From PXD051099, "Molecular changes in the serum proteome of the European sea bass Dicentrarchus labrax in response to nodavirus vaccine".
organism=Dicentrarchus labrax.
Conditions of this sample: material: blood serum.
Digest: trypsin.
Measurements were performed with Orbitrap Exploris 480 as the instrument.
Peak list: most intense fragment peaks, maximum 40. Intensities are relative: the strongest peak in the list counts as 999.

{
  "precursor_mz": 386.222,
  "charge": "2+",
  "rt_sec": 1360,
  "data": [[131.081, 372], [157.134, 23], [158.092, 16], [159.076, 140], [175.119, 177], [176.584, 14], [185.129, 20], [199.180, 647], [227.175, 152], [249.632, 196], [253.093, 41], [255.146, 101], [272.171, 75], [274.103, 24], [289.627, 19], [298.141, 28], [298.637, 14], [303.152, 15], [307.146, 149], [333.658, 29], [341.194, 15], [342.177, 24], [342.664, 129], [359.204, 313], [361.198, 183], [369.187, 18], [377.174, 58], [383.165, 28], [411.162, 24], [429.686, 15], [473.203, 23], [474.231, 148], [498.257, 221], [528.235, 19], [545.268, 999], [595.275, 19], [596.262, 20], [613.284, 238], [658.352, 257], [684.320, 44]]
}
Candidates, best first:
1. LLADSPR	0.99
Modifications: none; Molecular formula: C33H58N10O11; Theoretical neutral mass: 770.4287 Da; Matched intensity: 59%; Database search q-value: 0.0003; From protein: Inter-alpha-trypsin inhibitor heavy chain 2 (itih2, A0A8C4NZU9); Location: 646-652; Order not shown by the fragments: none
Labelled peaks:
545.27,y5
199.18,a2
359.20,y3
658.35,y6
175.12,y1
227.18,b2
474.23,y4
255.15,y2-NH3
272.17,y2
274.10,int(ADS)
342.18,y3-NH3
157.13,int(LA-CO)
185.13,int(LA)
158.09,y1-NH3
341.19,y3-H2O